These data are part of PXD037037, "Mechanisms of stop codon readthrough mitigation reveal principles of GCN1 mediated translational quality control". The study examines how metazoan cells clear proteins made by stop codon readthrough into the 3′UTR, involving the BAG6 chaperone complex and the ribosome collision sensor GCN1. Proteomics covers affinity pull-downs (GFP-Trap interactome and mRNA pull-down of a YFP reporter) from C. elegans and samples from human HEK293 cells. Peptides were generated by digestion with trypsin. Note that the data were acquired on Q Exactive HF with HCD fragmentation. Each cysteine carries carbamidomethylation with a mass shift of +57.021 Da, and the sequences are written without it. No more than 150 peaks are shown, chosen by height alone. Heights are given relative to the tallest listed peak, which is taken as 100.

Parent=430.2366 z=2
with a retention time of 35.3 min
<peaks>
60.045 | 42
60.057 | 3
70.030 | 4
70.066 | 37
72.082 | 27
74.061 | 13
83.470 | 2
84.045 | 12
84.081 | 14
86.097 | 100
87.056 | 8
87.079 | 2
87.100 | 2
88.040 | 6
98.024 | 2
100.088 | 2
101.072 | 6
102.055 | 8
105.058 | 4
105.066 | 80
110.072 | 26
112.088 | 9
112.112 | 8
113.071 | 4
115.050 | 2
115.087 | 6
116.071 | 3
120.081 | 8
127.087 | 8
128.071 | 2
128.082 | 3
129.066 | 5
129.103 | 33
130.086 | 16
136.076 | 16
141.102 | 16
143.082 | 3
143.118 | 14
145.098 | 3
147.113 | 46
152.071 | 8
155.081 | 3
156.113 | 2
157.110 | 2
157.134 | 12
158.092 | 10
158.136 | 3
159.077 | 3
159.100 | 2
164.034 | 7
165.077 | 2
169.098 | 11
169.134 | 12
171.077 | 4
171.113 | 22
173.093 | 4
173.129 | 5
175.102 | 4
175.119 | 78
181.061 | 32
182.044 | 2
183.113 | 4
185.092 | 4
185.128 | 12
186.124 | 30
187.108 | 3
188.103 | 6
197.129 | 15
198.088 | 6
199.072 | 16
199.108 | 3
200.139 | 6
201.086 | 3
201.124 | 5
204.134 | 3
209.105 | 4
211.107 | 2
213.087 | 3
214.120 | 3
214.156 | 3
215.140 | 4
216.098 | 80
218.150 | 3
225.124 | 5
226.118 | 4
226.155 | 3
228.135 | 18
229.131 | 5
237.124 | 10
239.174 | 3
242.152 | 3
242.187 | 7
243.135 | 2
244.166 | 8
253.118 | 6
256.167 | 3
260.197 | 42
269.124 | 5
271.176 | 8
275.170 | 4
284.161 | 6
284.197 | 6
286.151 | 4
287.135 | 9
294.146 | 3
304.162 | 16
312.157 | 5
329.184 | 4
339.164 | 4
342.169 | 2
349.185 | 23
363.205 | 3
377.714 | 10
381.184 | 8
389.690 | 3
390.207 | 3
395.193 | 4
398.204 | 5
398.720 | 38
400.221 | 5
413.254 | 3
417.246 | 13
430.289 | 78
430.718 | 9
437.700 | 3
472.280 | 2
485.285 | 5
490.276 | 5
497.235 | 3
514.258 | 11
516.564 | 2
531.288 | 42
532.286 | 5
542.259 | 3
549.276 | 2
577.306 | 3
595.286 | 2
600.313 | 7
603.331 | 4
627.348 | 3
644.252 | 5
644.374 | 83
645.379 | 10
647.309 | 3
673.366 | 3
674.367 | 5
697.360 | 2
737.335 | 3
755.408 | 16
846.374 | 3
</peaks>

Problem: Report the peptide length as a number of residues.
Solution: Residues: 7.

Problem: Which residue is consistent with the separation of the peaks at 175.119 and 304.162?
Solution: The gap amounts to 129.043; the matching residue is glutamate (E) at residue mass 129.043.

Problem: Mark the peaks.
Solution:
175.119 → y(1) +R
304.162 → y(2) +E
417.246 → y(3) +I
531.288 → y(4) +N
644.374 → y(5) +L
216.098 → b(2) +SQ
329.184 → b(3) +L
157.110 → y(1)-H2O
158.092 → y(1)-NH3
286.151 → y(2)-H2O
287.135 → y(2)-NH3
400.221 → y(3)-NH3
514.258 → y(4)-NH3
627.348 → y(5)-NH3
755.408 → y(6)-NH3
377.714 → y(6)-H2O++
198.088 → b(2)-H2O
199.072 → b(2)-NH3
312.157 → b(3)-NH3
60.045 → a(1)
188.103 → a(2)
84.045 → imm. E-H2O
86.097 → imm. L/I
87.056 → imm. N
101.072 → imm. Q
102.055 → imm. E
112.088 → imm. R-NH3
87.100 → imm. L/I isotope
532.286 → y(4) isotope
645.379 → y(5) isotope

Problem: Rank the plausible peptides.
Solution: SQLNIER, probability 0.99

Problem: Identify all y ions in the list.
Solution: y1, y2, y3, y4 and y5.